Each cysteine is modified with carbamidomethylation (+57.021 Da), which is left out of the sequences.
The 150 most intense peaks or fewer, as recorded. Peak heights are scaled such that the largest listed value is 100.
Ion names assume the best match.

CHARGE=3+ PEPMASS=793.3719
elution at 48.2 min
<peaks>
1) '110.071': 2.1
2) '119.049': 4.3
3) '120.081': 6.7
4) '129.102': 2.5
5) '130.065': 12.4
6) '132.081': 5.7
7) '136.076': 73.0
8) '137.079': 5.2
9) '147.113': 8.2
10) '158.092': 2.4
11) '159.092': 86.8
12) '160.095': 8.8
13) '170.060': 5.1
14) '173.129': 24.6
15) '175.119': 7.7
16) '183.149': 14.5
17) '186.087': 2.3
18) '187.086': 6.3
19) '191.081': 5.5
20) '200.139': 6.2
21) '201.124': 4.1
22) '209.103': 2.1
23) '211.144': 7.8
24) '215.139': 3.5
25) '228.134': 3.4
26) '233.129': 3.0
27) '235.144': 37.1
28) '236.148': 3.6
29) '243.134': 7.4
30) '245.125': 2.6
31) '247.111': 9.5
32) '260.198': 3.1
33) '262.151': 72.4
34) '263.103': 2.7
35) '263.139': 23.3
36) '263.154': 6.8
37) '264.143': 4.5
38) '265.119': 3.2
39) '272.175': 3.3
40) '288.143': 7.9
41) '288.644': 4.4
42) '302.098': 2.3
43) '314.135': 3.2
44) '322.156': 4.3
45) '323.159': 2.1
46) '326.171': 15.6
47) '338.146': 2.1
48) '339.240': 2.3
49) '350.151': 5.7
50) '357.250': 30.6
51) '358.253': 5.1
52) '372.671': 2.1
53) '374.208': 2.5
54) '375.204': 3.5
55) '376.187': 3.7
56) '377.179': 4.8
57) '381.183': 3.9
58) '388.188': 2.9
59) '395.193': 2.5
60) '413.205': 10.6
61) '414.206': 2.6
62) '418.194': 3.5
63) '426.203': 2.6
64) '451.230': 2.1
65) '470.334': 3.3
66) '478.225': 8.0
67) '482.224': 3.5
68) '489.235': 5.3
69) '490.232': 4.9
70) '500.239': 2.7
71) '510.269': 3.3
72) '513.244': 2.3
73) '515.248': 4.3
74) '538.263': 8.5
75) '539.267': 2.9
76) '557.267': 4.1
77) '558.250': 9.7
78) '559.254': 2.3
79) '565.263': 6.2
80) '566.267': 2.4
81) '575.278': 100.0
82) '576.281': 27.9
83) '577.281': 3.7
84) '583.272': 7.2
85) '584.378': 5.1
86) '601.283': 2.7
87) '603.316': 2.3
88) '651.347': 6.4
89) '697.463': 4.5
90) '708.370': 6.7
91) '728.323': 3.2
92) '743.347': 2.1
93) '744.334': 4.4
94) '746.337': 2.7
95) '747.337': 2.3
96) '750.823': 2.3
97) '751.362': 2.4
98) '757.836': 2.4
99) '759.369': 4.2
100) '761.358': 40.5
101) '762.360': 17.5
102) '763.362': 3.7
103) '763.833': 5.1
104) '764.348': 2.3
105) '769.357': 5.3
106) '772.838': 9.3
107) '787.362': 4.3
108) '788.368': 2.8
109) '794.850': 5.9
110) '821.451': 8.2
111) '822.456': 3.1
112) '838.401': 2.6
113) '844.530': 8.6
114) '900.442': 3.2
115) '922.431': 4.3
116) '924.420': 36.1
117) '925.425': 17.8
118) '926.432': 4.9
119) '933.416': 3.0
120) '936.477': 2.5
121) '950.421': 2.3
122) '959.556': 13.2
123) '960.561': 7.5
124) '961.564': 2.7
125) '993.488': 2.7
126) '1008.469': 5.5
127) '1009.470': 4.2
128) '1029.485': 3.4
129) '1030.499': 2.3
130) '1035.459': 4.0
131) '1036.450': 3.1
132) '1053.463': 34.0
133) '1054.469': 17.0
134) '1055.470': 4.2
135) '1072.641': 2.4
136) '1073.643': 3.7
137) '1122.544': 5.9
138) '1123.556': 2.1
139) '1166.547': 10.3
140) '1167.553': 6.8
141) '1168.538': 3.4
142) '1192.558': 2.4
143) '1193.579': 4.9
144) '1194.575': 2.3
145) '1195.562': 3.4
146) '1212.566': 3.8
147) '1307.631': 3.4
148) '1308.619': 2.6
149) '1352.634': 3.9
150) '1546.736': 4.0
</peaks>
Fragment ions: y1 +R = 175.12; y2 +S = 262.15; y3 +D = 377.18; y4 +T = 478.23; y5 +P = 575.28; y5^2 = 288.14; y6 +W = 761.36; y6^2 = 381.18; y7 +Y = 924.42; y8 +E = 1053.46; y9 +I = 1166.55; y10 +W = 1352.63; b2 +YV = 263.14; b3 +Y = 426.20; b6 +PLD = 751.36; b7 +S = 838.40; b10 +STW = 1212.57; y1-17 = 158.09; y5-18 = 557.27; y5-17 = 558.25; y6-18 = 743.35; y6-17 = 744.33; y6-17^2 = 372.67; y8-18 = 1035.46; b9-18 = 1008.47; b11-18 = 1307.63; a2 = 235.14; prec-18^3 = 787.36; internal PL-28 = 183.15; internal PL = 211.14; internal IE-28 = 215.14; internal IE = 243.13; internal PTD = 314.14; internal YW-28 = 322.16; internal PLD = 326.17; internal YW = 350.15; internal YPL = 374.21; internal PLDS = 413.21; internal YPLD = 489.24; internal PLDSS = 500.24; internal PLDSST = 601.28; imm Y = 136.08; imm W = 159.09; imm Y+i = 137.08; imm W+i = 160.10; a2+i = 236.15; y2+i = 263.15; b2+i = 264.14; y5^2+i = 288.64; internal YW-28+i = 323.16; internal PLDS+i = 414.21; y5-17+i = 559.25; y5+i = 576.28; y5+2i = 577.28; y6+i = 762.36; y6+2i = 763.36; y7+i = 925.43; y7+2i = 926.43; b9-18+i = 1009.47; y8+i = 1054.47; y8+2i = 1055.47; y9+i = 1167.55
Leading candidate: YVYPLDSSTWIEYWPTDSR (0.99)
Bond coverage: 14 of 18 | Neutral mass: 2377.094 Da | Order not shown by the fragments: Y1-V2, P4-D6, S8-T9

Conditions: enzyme=trypsin. MS used: Q Exactive.